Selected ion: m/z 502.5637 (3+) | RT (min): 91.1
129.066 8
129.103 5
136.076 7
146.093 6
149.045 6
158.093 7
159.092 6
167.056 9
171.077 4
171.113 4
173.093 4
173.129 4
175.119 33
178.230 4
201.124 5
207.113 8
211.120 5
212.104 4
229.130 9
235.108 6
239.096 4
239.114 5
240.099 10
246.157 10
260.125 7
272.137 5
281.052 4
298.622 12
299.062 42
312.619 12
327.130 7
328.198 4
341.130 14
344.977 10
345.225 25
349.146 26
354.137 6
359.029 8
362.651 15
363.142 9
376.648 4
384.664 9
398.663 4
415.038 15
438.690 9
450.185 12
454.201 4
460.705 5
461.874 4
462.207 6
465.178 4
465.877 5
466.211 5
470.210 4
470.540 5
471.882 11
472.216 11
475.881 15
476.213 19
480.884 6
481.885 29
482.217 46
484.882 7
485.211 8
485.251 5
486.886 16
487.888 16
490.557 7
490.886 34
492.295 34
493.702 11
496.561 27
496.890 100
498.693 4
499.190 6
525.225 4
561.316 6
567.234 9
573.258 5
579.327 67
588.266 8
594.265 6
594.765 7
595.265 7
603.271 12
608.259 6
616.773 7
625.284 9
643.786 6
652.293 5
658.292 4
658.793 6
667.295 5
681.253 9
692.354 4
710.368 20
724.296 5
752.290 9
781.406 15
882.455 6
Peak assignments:
y1 +R	175.119
y2 +A	246.157
y3 +V	345.225
y4 +F	492.295
y5 +S	579.327
y6 +M	710.368
y7 +A	781.406
y8 +T	882.455
y9(2+) +E[Cation:Ca]	525.225
y11(2+) +SL	625.284
y1-17	158.093
y3-17	328.198
y5-18	561.316
y6-18	692.354
y10-17(2+)	573.258
y11-17(2+)	616.773
b2-18	239.114
b2-17	240.099
b3-17	327.130
a2	229.130
precursor-18(3+)	496.561
precursor-17(3+)	496.890
Top candidate: QQSLETAMSFVAR and a calcium ion in place of two protons (+37.947 Da), position not fixed by the fragments
Certainty: 0.90
Protein match: Collagen alpha-3(VI) chain (COL6A3, P12111)

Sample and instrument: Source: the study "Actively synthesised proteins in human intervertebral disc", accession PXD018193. Sample organism: Homo sapiens. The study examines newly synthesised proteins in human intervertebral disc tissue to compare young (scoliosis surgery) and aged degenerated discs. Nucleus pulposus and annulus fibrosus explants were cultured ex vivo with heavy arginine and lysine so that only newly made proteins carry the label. Conditions of this sample: material: annulus fibrosus; clinical group: adolescent idiopathic scoliosis (young, non-degenerated); treatment: ex vivo explant culture with heavy arginine and lysine in hypoxia (1% oxygen); time: 7 days; medium: arginine- and lysine-free alpha-MEM with 10% dialysed FBS, Arg6 and Lys4. Digestion was done with trypsin. Spectra were acquired by HCD fragmentation; the instrument was Orbitrap Fusion Lumos.